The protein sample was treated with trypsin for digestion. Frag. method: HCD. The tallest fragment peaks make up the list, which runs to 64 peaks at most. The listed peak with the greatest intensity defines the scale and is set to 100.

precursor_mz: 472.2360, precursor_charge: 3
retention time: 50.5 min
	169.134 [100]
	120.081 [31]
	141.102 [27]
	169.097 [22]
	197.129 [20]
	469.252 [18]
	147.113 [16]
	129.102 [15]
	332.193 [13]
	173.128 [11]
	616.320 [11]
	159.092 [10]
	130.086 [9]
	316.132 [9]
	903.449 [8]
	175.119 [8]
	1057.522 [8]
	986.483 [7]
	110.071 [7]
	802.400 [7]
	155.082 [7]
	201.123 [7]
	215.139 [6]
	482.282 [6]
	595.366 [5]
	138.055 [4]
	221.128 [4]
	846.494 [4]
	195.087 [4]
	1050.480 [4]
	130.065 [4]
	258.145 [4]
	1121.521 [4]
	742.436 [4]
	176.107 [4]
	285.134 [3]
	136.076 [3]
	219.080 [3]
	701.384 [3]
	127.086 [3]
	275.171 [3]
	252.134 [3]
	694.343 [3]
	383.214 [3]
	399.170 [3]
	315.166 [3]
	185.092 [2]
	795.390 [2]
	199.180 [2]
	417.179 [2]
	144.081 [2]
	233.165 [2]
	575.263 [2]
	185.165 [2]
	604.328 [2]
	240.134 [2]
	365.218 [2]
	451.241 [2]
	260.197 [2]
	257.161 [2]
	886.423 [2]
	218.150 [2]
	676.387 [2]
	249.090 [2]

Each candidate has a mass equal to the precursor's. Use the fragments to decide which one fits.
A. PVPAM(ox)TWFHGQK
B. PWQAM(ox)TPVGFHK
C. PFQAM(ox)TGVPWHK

PVPAM(ox)TWFHGQK, candidate A.

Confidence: almost certain, 99%
Matched peaks: 169.134 a2, 120.081 F immonium, 141.102 int. PA-CO, 169.097 int. PA, 197.129 b2, 469.252 y4, 147.113 y1, 129.102 y1-H2O, 332.193 y3, 616.320 y5, 159.092 W immonium, 130.086 y1-NH3, 316.132 int. PAM(ox), 903.449 y7, 1057.522 y9-CH4SO, 986.483 y8-CH4SO, 110.071 H immonium, 802.400 y6, 195.087 int. HG, 1050.480 y8, 258.145 y2-NH3, 1121.521 y9, 285.134 int. FH, 219.080 int. AM(ox), 275.171 y2, 315.166 y3-NH3, 417.179 int. PAM(ox)T, 365.218 b4, 451.241 y4-H2O, 257.161 y2-H2O, 886.423 y7-NH3, 249.090 int. M(ox)T